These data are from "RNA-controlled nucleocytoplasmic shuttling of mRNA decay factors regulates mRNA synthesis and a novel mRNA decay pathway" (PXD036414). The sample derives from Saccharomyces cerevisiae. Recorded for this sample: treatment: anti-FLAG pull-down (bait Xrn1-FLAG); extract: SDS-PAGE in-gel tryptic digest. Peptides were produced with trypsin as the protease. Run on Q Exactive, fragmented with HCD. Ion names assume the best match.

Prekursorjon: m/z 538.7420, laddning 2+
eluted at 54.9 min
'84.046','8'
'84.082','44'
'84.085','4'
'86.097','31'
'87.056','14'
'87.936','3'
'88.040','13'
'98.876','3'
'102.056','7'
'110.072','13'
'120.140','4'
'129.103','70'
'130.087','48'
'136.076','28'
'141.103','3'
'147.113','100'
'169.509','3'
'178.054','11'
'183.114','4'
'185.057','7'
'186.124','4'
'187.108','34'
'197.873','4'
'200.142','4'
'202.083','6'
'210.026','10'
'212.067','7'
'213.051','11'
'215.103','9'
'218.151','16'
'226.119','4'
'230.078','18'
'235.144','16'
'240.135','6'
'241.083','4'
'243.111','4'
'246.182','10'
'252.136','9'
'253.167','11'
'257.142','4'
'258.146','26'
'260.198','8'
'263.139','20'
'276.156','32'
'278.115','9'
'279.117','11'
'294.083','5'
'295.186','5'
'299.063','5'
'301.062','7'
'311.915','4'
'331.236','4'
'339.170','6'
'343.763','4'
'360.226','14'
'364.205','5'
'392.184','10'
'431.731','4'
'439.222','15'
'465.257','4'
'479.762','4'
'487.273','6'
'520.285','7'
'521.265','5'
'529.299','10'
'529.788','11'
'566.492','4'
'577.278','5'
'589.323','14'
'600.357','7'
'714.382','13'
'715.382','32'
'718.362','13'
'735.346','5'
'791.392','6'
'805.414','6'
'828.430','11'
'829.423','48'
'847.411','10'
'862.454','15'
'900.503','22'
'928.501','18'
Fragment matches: 147.113: y1 | 218.151: y2 | 331.236: y3 | 589.323: y5 | 718.362: y6 | 847.411: y7 | 230.078: b2 | 129.103: y1-18 | 130.087: y1-17 | 200.142: y2-18 | 212.067: b2-18 | 213.051: b2-17 | 88.040: a1 | 202.083: a2 | 84.046: immonium E-18 | 84.082: immonium K-17 | 86.097: immonium L/I | 87.056: immonium N | 102.056: immonium E
Candidates: {"DNEEEEIAK": 0.99}
Elemental formula: C43H69N11O21 | Calculated mass: 1075.4669 Da | Share of listed intensity explained: 41% | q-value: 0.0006 | Organism: Saccharomyces cerevisiae | Neutral mass: 1075.469 Da | Order not shown by the fragments: D1-N2